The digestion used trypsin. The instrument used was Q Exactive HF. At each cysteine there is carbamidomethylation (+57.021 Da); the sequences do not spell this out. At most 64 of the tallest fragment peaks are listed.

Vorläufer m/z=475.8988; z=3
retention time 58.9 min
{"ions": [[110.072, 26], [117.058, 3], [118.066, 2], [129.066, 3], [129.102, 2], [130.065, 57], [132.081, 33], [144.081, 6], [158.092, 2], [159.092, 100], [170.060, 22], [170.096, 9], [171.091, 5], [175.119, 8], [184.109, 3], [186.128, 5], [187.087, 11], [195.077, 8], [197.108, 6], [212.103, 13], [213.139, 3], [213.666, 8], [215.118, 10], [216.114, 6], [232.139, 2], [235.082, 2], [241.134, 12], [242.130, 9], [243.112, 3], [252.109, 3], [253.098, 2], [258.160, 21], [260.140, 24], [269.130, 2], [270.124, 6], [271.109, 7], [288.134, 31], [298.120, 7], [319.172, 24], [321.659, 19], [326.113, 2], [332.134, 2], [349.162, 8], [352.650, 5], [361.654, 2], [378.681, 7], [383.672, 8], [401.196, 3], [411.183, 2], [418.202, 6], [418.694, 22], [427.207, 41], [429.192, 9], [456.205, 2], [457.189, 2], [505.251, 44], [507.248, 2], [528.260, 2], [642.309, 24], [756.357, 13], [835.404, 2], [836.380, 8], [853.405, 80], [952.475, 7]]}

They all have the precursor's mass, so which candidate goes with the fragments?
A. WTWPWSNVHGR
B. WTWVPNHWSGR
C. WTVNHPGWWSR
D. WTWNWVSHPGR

Best fit: B

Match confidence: 0.99
Fragment annotation: 175.119 y1; 232.139 y2; 319.172 y3; 505.251 y4; 642.309 y5; 321.659 y5²⁺; 756.357 y6; 378.681 y6²⁺; 853.405 y7; 427.207 y7²⁺; 952.475 y8; 288.134 b2; 158.092 y1-NH3; 835.404 y7-H2O; 836.380 y7-NH3; 418.202 y7-H2O²⁺; 418.694 y7-NH3²⁺; 270.124 b2-H2O; 456.205 b3-H2O; 260.140 a2; 184.109 PN-CO internal; 212.103 PN internal; 252.109 NH internal; 349.162 PNH internal; 110.072 Imm-H; 159.092 Imm-W